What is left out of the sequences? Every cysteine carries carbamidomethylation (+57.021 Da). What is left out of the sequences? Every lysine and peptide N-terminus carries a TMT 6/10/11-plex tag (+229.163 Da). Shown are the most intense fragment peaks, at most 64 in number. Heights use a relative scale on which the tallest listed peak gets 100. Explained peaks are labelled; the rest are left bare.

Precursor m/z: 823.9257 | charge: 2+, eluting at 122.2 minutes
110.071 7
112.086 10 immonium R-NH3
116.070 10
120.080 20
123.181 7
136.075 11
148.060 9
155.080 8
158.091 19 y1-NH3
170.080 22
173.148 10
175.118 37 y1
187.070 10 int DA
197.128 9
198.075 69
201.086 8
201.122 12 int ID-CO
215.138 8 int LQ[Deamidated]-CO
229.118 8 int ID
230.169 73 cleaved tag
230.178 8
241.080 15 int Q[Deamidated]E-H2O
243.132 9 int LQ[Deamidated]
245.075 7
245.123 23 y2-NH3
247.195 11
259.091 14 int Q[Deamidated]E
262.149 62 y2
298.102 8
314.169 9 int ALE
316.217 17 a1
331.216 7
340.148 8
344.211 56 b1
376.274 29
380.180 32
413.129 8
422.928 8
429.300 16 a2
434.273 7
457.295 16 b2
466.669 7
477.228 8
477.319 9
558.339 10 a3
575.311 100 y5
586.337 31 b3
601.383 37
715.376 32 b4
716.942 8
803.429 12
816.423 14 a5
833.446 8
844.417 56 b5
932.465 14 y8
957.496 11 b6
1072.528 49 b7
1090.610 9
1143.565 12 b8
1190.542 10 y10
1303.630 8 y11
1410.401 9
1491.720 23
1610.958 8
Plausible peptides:
  NLQ[Deamidated]EEIDALESR: 99%
Modified residues: deamidation on Q3
Chemical formula: C66[13C]4H116N17[15N]O27
Calculated monoisotopic mass: 1645.8362 Da
Precursor mass error: +0.4 ppm
Bond coverage: 10 of 11
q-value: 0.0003
Taxon: Homo sapiens

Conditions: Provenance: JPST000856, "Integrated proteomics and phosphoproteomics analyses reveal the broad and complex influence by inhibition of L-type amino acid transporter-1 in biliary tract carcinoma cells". Organism: Homo sapiens. Experimental condition: strain: HuCCT1; material: biliary tract cancer cells; extract: whole proteome. The protein sample was treated with trypsin for digestion. Which instrument? Q Exactive.